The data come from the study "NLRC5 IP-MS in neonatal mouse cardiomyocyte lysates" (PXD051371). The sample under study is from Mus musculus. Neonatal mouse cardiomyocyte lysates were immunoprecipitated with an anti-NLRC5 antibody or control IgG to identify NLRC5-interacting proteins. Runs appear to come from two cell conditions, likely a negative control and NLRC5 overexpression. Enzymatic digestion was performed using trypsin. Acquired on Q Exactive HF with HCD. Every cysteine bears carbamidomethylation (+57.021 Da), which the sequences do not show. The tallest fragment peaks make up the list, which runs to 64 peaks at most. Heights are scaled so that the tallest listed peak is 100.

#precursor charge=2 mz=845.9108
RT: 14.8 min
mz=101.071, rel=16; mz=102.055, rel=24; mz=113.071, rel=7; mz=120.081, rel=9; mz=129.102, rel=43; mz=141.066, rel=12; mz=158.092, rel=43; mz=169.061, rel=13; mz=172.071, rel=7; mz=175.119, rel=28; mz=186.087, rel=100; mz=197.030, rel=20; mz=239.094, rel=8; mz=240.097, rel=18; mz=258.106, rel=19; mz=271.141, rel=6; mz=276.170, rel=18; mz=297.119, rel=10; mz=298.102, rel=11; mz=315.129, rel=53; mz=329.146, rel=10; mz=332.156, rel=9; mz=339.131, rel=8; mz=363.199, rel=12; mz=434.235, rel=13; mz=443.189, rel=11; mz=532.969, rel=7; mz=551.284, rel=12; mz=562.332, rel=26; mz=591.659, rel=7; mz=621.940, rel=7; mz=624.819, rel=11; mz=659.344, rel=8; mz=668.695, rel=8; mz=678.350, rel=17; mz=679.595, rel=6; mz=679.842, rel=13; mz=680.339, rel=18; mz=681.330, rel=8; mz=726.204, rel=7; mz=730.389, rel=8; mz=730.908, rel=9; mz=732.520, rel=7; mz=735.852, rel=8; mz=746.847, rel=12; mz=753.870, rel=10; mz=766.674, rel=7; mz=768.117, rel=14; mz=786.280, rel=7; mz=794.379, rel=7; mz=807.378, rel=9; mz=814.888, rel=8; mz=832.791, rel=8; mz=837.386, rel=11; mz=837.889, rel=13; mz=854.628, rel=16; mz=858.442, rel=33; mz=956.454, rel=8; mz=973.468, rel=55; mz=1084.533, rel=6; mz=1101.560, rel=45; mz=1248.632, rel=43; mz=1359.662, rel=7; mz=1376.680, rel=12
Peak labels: y1+ at 175.119, y2+ at 276.170, y3+ at 363.199, y4+ at 434.235, y5+ at 562.332, y6+ at 659.344, y7+ at 730.389, y8+ at 858.442, y9+ at 973.468, y10+ at 1101.560, y10++ at 551.284, y11+ at 1248.632, y11++ at 624.819, y12+ at 1376.680, b2+ at 186.087, b3+ at 315.129, b4+ at 443.189, y10-NH3+ at 1084.533, y12-NH3+ at 1359.662, y12-H2O++ at 679.842, y12-NH3++ at 680.339, b2-NH3+ at 169.061, b3-H2O+ at 297.119, b3-NH3+ at 298.102, a2+ at 158.092, precursor-NH3++ at 837.386, EQ-H2O internal at 240.097, EQ internal at 258.106, AEQ internal at 329.146, imm. Q at 101.071, imm. E at 102.055, imm. F at 120.081, precursor-NH3++ iso1 at 837.889
Best candidate: NAEQFKDQAD(-h2o)KASTR
Assignment confidence: 90%
Molecular formula: C70H111N23O26
Monoisotopic mass: 1689.8071 Da
Intensity explained: 70%
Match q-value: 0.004
Taxon: Mus musculus
Observed mass: 1689.807 Da